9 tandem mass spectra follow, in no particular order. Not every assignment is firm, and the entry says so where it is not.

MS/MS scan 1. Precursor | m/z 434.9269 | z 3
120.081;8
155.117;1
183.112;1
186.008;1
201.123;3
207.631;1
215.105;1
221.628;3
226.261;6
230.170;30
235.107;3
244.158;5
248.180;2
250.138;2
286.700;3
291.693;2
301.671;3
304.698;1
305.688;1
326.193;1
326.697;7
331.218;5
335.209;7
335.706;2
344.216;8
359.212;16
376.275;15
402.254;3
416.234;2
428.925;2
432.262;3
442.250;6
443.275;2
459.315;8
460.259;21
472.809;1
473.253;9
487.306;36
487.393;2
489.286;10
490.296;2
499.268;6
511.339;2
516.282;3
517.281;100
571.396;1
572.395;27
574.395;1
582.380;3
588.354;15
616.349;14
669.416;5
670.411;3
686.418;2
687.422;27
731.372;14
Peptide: [TMT6plex]-ETGVDLT[Dehydrated]K[TMT6plex]
Reliability: 90%
Other candidates: none
PTMs: a TMT 6/10/11-plex tag on the N-terminus, dehydration on T7 and a TMT 6/10/11-plex tag on K8
Calculated mass: 1301.7597 Da
Precursor error: -0.6 ppm
Matched intensity: 73%
Assigned peaks: y_1 = 376.275, y_2 = 459.315, y_3 = 572.395, y_3++ = 286.700, y_4 = 687.422, y_4++ = 344.216, b_1 = 359.212, b_2 = 460.259, b_3 = 517.281, b_4 = 616.349, b_5 = 731.372, y_4-H2O = 669.416, y_4-H2O++ = 335.209, b_2-H2O = 442.250, b_3-H2O = 499.268, a_1 = 331.218, a_2 = 432.262, a_3 = 489.286, a_4 = 588.354, p-H2O+++ = 428.925, cleaved tag = 230.170

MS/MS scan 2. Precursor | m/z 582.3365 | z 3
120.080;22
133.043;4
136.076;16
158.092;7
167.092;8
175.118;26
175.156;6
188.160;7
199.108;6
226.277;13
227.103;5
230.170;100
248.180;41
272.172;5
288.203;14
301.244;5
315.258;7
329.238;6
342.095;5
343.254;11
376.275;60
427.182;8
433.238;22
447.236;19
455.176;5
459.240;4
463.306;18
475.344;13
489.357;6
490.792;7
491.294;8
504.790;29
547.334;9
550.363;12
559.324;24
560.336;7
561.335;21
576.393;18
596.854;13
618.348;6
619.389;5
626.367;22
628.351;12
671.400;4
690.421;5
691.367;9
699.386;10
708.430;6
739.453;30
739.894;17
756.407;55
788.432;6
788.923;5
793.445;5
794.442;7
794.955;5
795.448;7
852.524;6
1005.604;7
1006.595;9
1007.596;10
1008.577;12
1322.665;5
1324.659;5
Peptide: [TMT6plex]-ITDS[Dehydrated]AGHILYSK[TMT6plex]
Reliability: 80%
Other candidates: [TMT6plex]-IT[Dehydrated]DSAGHILYSK[TMT6plex] (confidence 5%)
Assigned peaks under the best match: y_1 = 376.275, y_2 = 463.306, y_3 = 626.367, y_4 = 739.453, b_1 = 343.254, b_3 = 559.324, b_4 = 628.351, b_5 = 699.386, b_6 = 756.407, b_7++ = 447.236, a_1 = 315.258, imm(Y) = 136.076, cleaved tag = 230.170

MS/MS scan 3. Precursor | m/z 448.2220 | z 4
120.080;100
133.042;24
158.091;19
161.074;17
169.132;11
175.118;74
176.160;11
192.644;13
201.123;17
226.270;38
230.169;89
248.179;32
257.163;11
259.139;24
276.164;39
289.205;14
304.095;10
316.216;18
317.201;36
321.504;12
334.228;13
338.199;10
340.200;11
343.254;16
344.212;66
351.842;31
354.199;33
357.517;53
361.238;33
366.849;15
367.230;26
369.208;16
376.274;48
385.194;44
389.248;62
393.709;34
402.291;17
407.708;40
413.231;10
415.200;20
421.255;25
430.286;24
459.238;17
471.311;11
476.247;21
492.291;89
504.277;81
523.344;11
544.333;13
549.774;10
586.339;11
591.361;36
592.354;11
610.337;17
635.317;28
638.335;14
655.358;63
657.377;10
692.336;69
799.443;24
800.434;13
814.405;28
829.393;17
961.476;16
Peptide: [TMT6plex]-NC[Carbamidomethyl]LT[Dehydrated]NFHGMDLTR
Reliability: 85%
Other candidates: none
PTMs: a TMT 6/10/11-plex tag on the N-terminus, carbamidomethylation on C2 and dehydration on T4
Calculated mass: 1788.8602 Da
Precursor error: -0.8 ppm
Matched intensity: 44%
Assigned peaks: y_1 = 175.118, y_2 = 276.164, y_3 = 389.248, y_4 = 504.277, y_5 = 635.317, y_6 = 692.336, y_7 = 829.393, y_7++ = 415.200, b_1 = 344.212, b_5 = 814.405, b_6 = 961.476, b_7++ = 549.774, y_1-NH3 = 158.091, y_2-NH3 = 259.139, a_1 = 316.216, a_2 = 476.247, GMD internal = 304.095, imm(F) = 120.080, imm(C(cam)) = 133.042, cleaved tag = 230.169

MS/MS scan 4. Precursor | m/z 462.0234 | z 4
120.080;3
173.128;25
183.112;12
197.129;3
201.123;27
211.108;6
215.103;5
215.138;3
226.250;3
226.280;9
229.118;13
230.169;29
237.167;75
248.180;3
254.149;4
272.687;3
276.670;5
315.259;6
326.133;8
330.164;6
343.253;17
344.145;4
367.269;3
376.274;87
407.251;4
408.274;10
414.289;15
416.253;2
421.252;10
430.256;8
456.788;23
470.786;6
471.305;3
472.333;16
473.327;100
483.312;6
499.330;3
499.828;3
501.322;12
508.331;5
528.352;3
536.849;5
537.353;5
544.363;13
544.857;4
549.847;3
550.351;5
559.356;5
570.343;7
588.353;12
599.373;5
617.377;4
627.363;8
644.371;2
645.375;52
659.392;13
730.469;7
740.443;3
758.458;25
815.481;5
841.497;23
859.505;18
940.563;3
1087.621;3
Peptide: [TMT6plex]-IASSGLTVEVDAPK[TMT6plex]
Reliability: 99%
Other candidates: none
PTMs: a TMT 6/10/11-plex tag on the N-terminus and a TMT 6/10/11-plex tag on K14
Calculated mass: 1844.0661 Da
Precursor error: -0.9 ppm
Matched intensity: 79%
Assigned peaks: y_1 = 376.274, y_2 = 473.327, y_2++ = 237.167, y_3 = 544.363, y_3++ = 272.687, y_4 = 659.392, b_1 = 343.253, b_2 = 414.289, b_3 = 501.322, b_4 = 588.353, b_5 = 645.375, b_6 = 758.458, b_7 = 859.505, b_9 = 1087.621, b_3-H2O = 483.312, b_4-H2O = 570.343, b_5-H2O = 627.363, b_6-H2O = 740.443, b_7-H2O = 841.497, b_8-H2O = 940.563, a_1 = 315.259, a_5 = 617.377, TV-CO internal = 173.128, TV-H2O internal = 183.112, LT-H2O internal = 197.129, TV internal = 201.123, VE-H2O internal = 211.108, VD internal = 215.103, LT internal = 215.138, VE internal = 229.118, EVD-H2O internal = 326.133, TVE internal = 330.164, EVD internal = 344.145, cleaved tag = 230.169

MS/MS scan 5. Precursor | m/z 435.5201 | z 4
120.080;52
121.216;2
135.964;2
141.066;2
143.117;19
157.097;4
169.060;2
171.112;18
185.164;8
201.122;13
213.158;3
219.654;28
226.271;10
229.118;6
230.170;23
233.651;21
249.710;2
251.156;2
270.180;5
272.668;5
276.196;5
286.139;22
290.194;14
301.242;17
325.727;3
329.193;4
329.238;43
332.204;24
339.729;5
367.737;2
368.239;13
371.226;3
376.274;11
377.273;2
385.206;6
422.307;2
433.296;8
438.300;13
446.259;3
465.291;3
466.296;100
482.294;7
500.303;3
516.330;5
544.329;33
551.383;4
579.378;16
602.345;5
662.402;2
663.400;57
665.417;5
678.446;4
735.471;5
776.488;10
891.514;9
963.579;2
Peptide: [TMT6plex]-VHLVGIDIFT[Dehydrated]GK[TMT6plex]
Reliability: 90%
Other candidates: none
PTMs: a TMT 6/10/11-plex tag on the N-terminus, dehydration on T10 and a TMT 6/10/11-plex tag on K12
Calculated mass: 1738.0547 Da
Precursor error: -2.0 ppm
Matched intensity: 82%
Assigned peaks: y_1 = 376.274, y_2 = 433.296, y_3 = 516.330, y_4 = 663.400, y_4++ = 332.204, y_5 = 776.488, y_6 = 891.514, y_6++ = 446.259, b_1 = 329.238, b_2 = 466.296, b_2++ = 233.651, b_3 = 579.378, b_3++ = 290.194, b_4 = 678.446, b_4++ = 339.729, b_5 = 735.471, b_5++ = 368.239, b_7 = 963.579, b_7++ = 482.294, a_1 = 301.242, a_2 = 438.300, a_3 = 551.383, T[Dehydrated]G internal = 141.066, GI-CO internal = 143.117, VG internal = 157.097, GI internal = 171.112, LV-CO internal = 185.164, ID-CO internal = 201.122, LV internal = 213.158, ID internal = 229.118, LVG internal = 270.180, GID internal = 286.139, VGID internal = 385.206, imm(F) = 120.080, cleaved tag = 230.170

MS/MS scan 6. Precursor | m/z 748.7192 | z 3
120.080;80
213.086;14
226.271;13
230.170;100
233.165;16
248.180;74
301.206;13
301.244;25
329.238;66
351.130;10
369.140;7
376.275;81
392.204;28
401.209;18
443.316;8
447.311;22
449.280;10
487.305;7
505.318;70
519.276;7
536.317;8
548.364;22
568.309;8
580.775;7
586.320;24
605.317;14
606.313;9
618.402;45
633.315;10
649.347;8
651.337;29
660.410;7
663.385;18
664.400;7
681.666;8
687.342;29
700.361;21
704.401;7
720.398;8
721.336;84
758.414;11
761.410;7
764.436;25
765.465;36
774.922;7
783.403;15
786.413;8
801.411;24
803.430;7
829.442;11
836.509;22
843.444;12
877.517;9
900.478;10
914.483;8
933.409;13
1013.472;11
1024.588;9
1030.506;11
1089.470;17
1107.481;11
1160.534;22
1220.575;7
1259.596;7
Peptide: [TMT6plex]-MSASDPN[Deamidated]SSIFLTDTAK[TMT6plex]
Reliability: 98%
Other candidates: none
PTMs: a TMT 6/10/11-plex tag on the N-terminus, deamidation on N7 and a TMT 6/10/11-plex tag on K17
Calculated mass: 2243.1397 Da
Precursor error: -1.8 ppm
Matched intensity: 38%
Assigned peaks: y_1 = 376.275, y_2 = 447.311, y_3 = 548.364, y_4 = 663.385, y_5 = 764.436, y_6 = 877.517, y_7 = 1024.588, b_3 = 519.276, b_4 = 606.313, b_5 = 721.336, b_7 = 933.409, b_9 = 1107.481, b_10 = 1220.575, b_9-H2O = 1089.470, imm(F) = 120.080, cleaved tag = 230.170

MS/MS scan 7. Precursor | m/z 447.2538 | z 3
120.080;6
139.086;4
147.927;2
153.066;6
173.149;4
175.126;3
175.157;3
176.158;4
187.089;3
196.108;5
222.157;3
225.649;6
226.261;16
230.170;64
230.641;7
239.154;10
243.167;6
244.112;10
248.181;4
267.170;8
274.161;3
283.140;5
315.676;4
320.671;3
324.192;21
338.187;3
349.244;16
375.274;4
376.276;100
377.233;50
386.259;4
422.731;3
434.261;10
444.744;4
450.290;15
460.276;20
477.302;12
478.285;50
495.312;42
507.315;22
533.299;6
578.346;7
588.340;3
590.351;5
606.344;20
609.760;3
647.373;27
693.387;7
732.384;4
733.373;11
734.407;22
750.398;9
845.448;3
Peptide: [TMT6plex]-FTQSGT[Dehydrated]MK[TMT6plex]
Reliability: 90%
Other candidates: none
PTMs: a TMT 6/10/11-plex tag on the N-terminus, dehydration on T6 and a TMT 6/10/11-plex tag on K8
Calculated mass: 1338.7372 Da
Precursor error: +1.8 ppm
Matched intensity: 70%
Assigned peaks: y_1 = 376.276, y_2 = 507.315, y_3 = 590.351, y_4 = 647.373, y_4++ = 324.192, y_5 = 734.407, b_1 = 377.233, b_2 = 478.285, b_3 = 606.344, b_5 = 750.398, y_4-NH3++ = 315.676, y_6-NH3 = 845.448, y_6-H2O++ = 422.731, b_2-H2O = 460.276, b_3-H2O = 588.340, b_5-H2O = 732.384, b_5-NH3 = 733.373, a_1 = 349.244, a_2 = 450.290, a_3 = 578.346, imm(F) = 120.080, cleaved tag = 230.170

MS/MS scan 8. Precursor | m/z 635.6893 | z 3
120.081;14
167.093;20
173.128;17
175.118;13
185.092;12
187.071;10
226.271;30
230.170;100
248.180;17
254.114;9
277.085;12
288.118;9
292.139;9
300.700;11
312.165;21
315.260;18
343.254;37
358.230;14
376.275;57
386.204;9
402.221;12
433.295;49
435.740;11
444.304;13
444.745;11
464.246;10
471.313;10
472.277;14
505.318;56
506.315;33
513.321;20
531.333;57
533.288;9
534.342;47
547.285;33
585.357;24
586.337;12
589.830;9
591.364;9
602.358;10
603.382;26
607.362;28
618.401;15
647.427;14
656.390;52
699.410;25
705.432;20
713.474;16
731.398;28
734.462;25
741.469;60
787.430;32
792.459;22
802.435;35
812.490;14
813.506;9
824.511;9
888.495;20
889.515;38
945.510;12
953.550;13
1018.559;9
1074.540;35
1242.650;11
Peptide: [TMT6plex]-LQMEAPH[Carbamidomethyl]IIVGTPGR
Reliability: 75%
Other candidates: none
Assigned peaks: y_1 = 175.118, y_6 = 586.337, y_7 = 699.410, y_8 = 812.490, b_1 = 343.254, b_2 = 471.313, b_3 = 602.358, b_4 = 731.398, b_5 = 802.435, b_7++ = 547.285, y_3-NH3 = 312.165, a_1 = 315.260, cleaved tag = 230.170

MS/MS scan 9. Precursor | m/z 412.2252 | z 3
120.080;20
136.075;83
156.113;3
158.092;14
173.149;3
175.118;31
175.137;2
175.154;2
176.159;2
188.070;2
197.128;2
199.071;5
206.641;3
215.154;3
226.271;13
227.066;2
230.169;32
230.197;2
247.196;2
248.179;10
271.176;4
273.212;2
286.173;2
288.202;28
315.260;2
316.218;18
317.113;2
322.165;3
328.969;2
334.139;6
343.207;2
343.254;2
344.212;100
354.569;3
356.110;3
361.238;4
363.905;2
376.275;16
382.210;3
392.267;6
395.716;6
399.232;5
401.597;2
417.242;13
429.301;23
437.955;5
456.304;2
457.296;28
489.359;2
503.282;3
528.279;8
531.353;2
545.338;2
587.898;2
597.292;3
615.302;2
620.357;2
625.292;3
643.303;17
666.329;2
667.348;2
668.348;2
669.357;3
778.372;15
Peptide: [TMT6plex]-NIYS[Dehydrated]EELR
Reliability: 45%
Other candidates: [TMT6plex]-NIYSE[Dehydrated]ELR (confidence 35%); [TMT6plex]-NIYSEE[Dehydrated]LR (confidence 10%)
Assigned peaks under the best match: y_1 = 175.118, y_2 = 288.202, y_3 = 417.242, y_5 = 615.302, y_6 = 778.372, b_1 = 344.212, b_2 = 457.296, b_3 = 620.357, y_1-NH3 = 158.092, y_2-NH3 = 271.176, y_3-H2O = 399.232, y_4-H2O = 528.279, y_5-H2O = 597.292, a_1 = 316.218, a_2 = 429.301, S[Dehydrated]E internal = 199.071, imm(Y) = 136.075, cleaved tag = 230.169

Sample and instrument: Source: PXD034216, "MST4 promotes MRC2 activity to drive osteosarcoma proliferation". Origin (species): Homo sapiens. Experimental condition: strain: SaOS-2; material: osteosarcoma cells; tmt mix: MST4 overexpression and empty vector control, three replicates each. Proteolysis was carried out with trypsin. Tandem mass spectra were obtained on Orbitrap Fusion by means of HCD fragmentation.